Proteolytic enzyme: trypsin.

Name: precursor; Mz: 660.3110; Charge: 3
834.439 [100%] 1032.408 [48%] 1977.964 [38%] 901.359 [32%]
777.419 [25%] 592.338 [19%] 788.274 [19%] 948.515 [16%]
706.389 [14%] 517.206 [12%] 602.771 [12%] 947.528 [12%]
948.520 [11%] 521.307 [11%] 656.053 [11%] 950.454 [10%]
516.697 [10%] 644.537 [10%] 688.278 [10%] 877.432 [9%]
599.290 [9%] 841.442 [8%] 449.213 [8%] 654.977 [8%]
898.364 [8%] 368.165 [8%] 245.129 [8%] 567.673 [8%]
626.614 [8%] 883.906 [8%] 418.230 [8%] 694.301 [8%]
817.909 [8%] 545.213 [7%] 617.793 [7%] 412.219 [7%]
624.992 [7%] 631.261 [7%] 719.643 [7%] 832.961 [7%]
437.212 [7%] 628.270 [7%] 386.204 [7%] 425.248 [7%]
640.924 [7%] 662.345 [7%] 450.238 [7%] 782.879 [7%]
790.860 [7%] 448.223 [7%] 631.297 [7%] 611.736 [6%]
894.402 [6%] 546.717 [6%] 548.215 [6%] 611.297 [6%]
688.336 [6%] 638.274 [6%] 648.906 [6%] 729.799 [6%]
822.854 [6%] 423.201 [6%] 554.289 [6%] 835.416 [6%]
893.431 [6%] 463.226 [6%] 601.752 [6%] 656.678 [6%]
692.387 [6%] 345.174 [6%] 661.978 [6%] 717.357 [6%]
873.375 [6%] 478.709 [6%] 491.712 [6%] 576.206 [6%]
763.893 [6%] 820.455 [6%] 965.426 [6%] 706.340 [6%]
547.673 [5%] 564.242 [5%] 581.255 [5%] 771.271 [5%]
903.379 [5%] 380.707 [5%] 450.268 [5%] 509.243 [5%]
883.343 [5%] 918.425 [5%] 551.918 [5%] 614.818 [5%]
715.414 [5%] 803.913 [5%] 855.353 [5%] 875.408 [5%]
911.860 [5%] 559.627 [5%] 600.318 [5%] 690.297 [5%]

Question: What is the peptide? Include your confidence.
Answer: EYGHEGDLMLGANAAGFVK
How sure: 99%

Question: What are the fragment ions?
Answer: 380.707 y8-NH3^2+ | 450.268 y4 | 516.697 b9^2+ | 521.307 y5 | 564.242 b10-H2O^2+ | 592.338 y6 | 601.752 b11^2+ | 628.270 b12-H2O^2+ | 694.301 b13^2+ | 706.389 y7 | 777.419 y8 | 788.274 b7 | 834.439 y9 | 835.416 y17-NH3^2+ | 883.343 b8-H2O | 901.359 b8 | 947.528 y10 | 1032.408 b9

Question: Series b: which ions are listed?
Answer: b7, b8, b9, b11 and b13.

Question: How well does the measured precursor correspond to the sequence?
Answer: Referenced to the computed m/z of 660.3158, the error is -7.2 ppm.